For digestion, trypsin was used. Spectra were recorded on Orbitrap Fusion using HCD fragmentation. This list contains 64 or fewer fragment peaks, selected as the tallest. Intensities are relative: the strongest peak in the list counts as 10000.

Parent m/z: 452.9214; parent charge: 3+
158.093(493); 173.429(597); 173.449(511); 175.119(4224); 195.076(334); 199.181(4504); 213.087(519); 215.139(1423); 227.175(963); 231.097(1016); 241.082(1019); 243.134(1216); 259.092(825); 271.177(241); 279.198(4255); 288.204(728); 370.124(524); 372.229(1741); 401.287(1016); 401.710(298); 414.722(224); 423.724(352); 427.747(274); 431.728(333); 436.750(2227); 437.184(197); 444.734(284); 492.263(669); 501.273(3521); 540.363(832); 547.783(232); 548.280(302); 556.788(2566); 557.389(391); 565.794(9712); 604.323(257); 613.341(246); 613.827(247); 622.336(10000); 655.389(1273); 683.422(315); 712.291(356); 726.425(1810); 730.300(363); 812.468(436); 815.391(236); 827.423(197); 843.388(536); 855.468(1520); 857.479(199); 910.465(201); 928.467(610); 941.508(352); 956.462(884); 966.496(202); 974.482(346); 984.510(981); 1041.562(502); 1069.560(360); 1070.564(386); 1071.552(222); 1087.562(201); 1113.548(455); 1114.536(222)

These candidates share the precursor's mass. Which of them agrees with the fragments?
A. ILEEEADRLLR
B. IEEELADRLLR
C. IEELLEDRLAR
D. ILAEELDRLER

A

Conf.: high
Fragment assignments:
ion	m/z
y1-NH3	158.093
y1	175.119
a2	199.181
internal LE-CO	215.139
b2	227.175
internal EE-CO	231.097
internal EE-H2O	241.082
internal LE	243.134
internal EE	259.092
y2-NH3	271.177
y4++	279.198
y2	288.204
y6++	372.229
y3	401.287
y7-H2O++	427.747
y7++	436.750
y8-H2O++	492.263
y8++	501.273
y4-NH3	540.363
y9-H2O++	556.788
y4	557.389
y9++	565.794
y10-NH3++	613.827
y10++	622.336
y5-NH3	655.389
y6-NH3	726.425
y7-NH3	855.468
b8	956.462
y8-NH3	984.510
a9	1041.562
b9	1069.560
b9 isotope	1070.564
y9-NH3	1113.548